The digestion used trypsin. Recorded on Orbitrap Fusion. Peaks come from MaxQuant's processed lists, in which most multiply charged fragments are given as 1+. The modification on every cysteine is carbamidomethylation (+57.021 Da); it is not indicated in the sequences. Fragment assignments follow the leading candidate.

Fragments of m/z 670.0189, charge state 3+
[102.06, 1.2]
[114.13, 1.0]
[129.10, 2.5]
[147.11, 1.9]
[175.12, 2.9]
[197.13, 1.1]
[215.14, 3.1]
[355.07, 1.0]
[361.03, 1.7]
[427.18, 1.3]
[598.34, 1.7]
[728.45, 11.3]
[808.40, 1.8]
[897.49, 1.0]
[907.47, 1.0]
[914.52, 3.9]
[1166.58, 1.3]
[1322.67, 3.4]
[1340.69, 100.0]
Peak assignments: y1+ +K at 147.11, y1-H2O+ at 129.10, a1+ at 102.06, a2+ at 215.14
Best hit: EIELKDKFENM(ox)GAQLVK [60%]; or none of these [40%]
Measured neutral mass: 2007.035 Da